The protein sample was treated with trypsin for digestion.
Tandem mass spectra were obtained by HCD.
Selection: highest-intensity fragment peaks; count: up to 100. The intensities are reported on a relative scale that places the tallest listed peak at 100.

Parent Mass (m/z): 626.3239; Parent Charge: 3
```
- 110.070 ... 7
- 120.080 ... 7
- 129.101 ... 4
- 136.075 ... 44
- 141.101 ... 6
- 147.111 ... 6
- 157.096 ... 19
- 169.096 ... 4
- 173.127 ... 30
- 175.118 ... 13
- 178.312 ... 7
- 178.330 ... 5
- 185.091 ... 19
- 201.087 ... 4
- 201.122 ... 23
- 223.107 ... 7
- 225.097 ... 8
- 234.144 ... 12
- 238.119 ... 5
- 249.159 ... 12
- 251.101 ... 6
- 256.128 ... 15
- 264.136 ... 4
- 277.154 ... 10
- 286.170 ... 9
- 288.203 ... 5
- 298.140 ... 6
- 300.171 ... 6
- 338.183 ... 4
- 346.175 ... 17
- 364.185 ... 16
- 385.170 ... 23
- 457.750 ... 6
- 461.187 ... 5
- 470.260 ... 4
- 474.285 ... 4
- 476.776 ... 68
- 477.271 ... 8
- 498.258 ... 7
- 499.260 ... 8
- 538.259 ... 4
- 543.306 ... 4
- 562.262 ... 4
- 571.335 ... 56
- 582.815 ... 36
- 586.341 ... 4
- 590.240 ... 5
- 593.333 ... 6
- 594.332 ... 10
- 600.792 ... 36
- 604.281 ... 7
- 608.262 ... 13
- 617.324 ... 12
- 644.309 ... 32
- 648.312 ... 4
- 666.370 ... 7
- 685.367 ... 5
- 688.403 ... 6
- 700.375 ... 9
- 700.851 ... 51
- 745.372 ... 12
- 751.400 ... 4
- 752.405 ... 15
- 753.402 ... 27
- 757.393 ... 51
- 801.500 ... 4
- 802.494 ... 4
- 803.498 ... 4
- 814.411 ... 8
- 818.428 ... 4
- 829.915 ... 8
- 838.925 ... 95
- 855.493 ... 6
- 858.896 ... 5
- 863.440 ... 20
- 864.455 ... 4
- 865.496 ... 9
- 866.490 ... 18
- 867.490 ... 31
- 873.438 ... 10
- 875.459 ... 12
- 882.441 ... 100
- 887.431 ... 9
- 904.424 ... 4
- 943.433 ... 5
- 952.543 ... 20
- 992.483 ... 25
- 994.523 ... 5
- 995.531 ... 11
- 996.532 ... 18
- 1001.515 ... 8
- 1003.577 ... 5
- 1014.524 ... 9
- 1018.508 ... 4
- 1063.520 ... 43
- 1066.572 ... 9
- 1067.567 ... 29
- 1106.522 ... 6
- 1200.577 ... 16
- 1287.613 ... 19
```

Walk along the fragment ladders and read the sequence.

Taking the precursor at m/z 626.3239 with its charge of 3+, we get a neutral mass of 1875.950 Da.

With water plus a proton (19.018) as the starting point, the y ladder from the C-terminus reads:
y1 175.118: +156.100 = R
y2 288.203: +113.085 = L/I
y3 474.285: +186.082 = W
y4 571.335: +97.050 = P
y5 700.375: +129.040 = E
y6 863.440: +163.065 = Y
y7 992.483: +129.043 = E
y8 1063.520: +71.037 = A
y9 1200.577: +137.057 = H
y10 1287.613: +87.036 = S
MH+ exceeds the last y ion by 589.34, corresponding to residues not identified by this step

b ions, from the N-terminus, starting at a proton (1.007):
b2 201.122: +200.115 = a gap, perhaps L/I + S, or T + V
b3 364.185: +163.063 = Y
b4 477.271: +113.086 = L/I
b(n) 1014.524: +537.253 = residues not identified by this step

b 477.271 plus y 1287.613 differs from the neutral mass plus two protons by 113.08 = L/I

That gives [200.115]YLLSHAEYEPWLR; these steps do not settle the rest. L = Leu or Ile.

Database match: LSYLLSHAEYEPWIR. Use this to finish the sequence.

LS weighs 200.116, for the gap of 200.115.
Peptide mass: 1875.952 Da (calculated).

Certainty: 0.99
Interpreted peaks: imm. H 110.070, imm. Y 136.075, a2 173.127, y1 175.118, internal-AE 201.087, b2 201.122, internal-SY-CO 223.107, internal-SH 225.097, internal-YL-CO 249.159, internal-SY 251.101, internal-YL 277.154, y4 2+ 286.170, y2 288.203, internal-WI 300.171, internal-LSH 338.183, b3-H2O 346.175, b3 364.185, y3 474.285, b4 477.271, y4 571.335, y9 2+ 600.792, y10 2+ 644.309, y5 700.375, y11 2+ 700.851, y12 2+ 757.393, y13-H2O 2+ 829.915, y13 2+ 838.925, y6 863.440, y14-H2O 2+ 873.438, y14 2+ 882.441, y7 992.483, b9 1014.524, y8 1063.520, y9 1200.577, y10 1287.613